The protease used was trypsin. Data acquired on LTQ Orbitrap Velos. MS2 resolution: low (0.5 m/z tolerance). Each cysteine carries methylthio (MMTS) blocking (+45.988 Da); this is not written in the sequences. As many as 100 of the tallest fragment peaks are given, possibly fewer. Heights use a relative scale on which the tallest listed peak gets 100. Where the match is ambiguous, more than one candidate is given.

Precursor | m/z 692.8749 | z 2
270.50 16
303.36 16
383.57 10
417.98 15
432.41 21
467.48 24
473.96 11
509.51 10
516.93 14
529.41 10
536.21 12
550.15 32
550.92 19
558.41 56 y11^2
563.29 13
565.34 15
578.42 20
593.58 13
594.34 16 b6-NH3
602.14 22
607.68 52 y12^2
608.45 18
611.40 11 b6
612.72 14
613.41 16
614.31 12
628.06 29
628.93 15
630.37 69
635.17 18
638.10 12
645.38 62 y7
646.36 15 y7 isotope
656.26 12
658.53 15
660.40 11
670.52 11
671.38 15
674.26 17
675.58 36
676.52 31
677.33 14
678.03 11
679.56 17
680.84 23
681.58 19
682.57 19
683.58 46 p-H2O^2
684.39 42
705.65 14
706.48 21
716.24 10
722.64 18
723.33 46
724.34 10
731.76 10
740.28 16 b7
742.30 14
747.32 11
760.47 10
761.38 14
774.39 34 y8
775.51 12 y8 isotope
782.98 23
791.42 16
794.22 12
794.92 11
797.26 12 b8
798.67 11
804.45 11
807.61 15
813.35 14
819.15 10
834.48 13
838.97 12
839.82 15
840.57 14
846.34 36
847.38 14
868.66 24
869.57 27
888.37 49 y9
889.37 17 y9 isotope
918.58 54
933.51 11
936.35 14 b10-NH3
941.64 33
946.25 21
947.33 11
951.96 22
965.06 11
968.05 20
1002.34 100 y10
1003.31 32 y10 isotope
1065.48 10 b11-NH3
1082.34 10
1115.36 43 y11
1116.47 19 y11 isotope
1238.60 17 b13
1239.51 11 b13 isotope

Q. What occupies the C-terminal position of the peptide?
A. K, lysine.

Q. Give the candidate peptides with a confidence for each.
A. GLVLNNEGGVEGVK
How sure: very high
Other candidates: n/a

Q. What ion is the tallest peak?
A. The m/z 1002.34 peak is y10, meaning the last 10 residues (NNEGGVEGVK), charge 1+.

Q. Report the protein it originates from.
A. Pumilio (BEMITA_LOCUS11809, A0A9P0G4R6), residues 257 to 270.

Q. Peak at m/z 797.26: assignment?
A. What appears at m/z 797.26 is b8, namely the first 8 residues (GLVLNNEG), charge 1+.